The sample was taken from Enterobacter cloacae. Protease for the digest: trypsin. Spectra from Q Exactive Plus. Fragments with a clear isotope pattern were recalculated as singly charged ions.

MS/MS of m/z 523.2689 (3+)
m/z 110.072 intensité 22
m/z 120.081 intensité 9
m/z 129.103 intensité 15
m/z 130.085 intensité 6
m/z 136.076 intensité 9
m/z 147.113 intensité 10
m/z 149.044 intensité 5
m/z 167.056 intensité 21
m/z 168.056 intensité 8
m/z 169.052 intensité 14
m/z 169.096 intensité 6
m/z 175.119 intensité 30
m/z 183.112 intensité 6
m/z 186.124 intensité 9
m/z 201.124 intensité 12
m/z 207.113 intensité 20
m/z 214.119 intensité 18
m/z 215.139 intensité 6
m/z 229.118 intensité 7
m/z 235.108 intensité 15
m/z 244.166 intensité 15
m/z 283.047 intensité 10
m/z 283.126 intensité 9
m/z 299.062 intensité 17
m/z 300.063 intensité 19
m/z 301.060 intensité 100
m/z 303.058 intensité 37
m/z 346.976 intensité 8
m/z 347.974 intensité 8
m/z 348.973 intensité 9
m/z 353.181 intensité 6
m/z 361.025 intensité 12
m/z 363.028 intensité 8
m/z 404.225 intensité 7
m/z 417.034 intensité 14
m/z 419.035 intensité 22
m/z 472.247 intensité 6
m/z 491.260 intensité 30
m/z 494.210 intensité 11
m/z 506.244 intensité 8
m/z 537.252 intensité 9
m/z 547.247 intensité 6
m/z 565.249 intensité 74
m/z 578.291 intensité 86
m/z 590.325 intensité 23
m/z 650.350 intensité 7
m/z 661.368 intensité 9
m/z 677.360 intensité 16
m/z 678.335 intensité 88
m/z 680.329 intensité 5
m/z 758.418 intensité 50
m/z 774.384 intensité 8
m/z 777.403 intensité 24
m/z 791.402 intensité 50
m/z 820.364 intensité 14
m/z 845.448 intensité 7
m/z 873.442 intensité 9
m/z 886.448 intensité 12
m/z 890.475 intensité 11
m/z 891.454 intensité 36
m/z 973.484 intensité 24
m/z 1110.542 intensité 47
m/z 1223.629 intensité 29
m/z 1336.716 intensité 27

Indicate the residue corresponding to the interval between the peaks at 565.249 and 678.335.
Gap 113.086: leucine or isoleucine (L/I), residue mass 113.084.

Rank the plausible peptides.
HGGQGGAIVNVSSAASR
Match probability: 99%

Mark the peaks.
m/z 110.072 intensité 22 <Imm-H>
m/z 120.081 intensité 9 <unknown>
m/z 129.103 intensité 15 <unknown>
m/z 130.085 intensité 6 <unknown>
m/z 136.076 intensité 9 <unknown>
m/z 147.113 intensité 10 <unknown>
m/z 149.044 intensité 5 <unknown>
m/z 167.056 intensité 21 <unknown>
m/z 168.056 intensité 8 <unknown>
m/z 169.052 intensité 14 <unknown>
m/z 169.096 intensité 6 <unknown>
m/z 175.119 intensité 30 <y1>
m/z 183.112 intensité 6 <unknown>
m/z 186.124 intensité 9 <int(VN-CO)>
m/z 201.124 intensité 12 <unknown>
m/z 207.113 intensité 20 <unknown>
m/z 214.119 intensité 18 <int(VN)>
m/z 215.139 intensité 6 <unknown>
m/z 229.118 intensité 7 <unknown>
m/z 235.108 intensité 15 <unknown>
m/z 244.166 intensité 15 <unknown>
m/z 283.047 intensité 10 <unknown>
m/z 283.126 intensité 9 <b7++>
m/z 299.062 intensité 17 <unknown>
m/z 300.063 intensité 19 <unknown>
m/z 301.060 intensité 100 <unknown>
m/z 303.058 intensité 37 <unknown>
m/z 346.976 intensité 8 <unknown>
m/z 347.974 intensité 8 <unknown>
m/z 348.973 intensité 9 <unknown>
m/z 353.181 intensité 6 <unknown>
m/z 361.025 intensité 12 <unknown>
m/z 363.028 intensité 8 <unknown>
m/z 404.225 intensité 7 <y4>
m/z 417.034 intensité 14 <unknown>
m/z 419.035 intensité 22 <unknown>
m/z 472.247 intensité 6 <unknown>
m/z 491.260 intensité 30 <y5>
m/z 494.210 intensité 11 <b6>
m/z 506.244 intensité 8 <unknown>
m/z 537.252 intensité 9 <a7>
m/z 547.247 intensité 6 <unknown>
m/z 565.249 intensité 74 <b7>
m/z 578.291 intensité 86 <y6>
m/z 590.325 intensité 23 <unknown>
m/z 650.350 intensité 7 <unknown>
m/z 661.368 intensité 9 <unknown>
m/z 677.360 intensité 16 <y7>
m/z 678.335 intensité 88 <b8>
m/z 680.329 intensité 5 <unknown>
m/z 758.418 intensité 50 <unknown>
m/z 774.384 intensité 8 <y8-NH3>
m/z 777.403 intensité 24 <b9>
m/z 791.402 intensité 50 <y8>
m/z 820.364 intensité 14 <unknown>
m/z 845.448 intensité 7 <unknown>
m/z 873.442 intensité 9 <b10-H2O>
m/z 886.448 intensité 12 <unknown>
m/z 890.475 intensité 11 <y9>
m/z 891.454 intensité 36 <b10>
m/z 973.484 intensité 24 <b11-NH3>
m/z 1110.542 intensité 47 <unknown>
m/z 1223.629 intensité 29 <unknown>
m/z 1336.716 intensité 27 <unknown>

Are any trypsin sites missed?
No, none.

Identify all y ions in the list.
y1, y4, y5, y6, y7, y8 and y9.